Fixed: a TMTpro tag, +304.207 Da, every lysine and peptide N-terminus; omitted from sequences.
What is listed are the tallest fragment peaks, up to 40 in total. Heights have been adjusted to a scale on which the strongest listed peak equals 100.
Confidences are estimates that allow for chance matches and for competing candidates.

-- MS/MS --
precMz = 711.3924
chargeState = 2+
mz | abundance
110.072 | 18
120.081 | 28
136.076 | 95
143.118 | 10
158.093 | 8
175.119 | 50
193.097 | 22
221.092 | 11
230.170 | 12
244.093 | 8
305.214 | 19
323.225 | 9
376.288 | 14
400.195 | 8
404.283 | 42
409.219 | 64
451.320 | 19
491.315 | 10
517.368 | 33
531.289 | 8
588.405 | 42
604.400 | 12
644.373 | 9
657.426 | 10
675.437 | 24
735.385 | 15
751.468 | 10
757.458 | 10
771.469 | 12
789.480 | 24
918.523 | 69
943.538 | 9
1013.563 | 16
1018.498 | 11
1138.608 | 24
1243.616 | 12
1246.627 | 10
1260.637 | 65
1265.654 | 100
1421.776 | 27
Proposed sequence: VSIFFDYAR, high, 99%
Mods: only the fixed ones; Chemical formula: C62[13C]7H101N13[15N]2O17; Monoisotopic mass: 1420.7675 Da; Matched intensity: 41%; Protein match: V-type proton ATPase subunit H (ATP6V1H, Q9UI12); Protein positions: 108-116; Species: Homo sapiens
Identified fragments: 120.081: imm(F); 136.076: imm(Y); 158.093: y1-NH3; 175.119: y1; 305.214: cleaved tag; 376.288: a1; 404.283: b1; 409.219: y3; 491.315: b2; 604.400: b3; 751.468: b4; 1013.563: b6; 1018.498: y8; 1421.776: parent

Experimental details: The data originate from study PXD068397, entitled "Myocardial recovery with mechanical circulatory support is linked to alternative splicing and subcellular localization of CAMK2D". organism=Homo sapiens. The protease used was trypsin. Spectra from Q Exactive HF-X. The peak lists were processed by MaxQuant, which moves fragments of known charge to their 1+ m/z.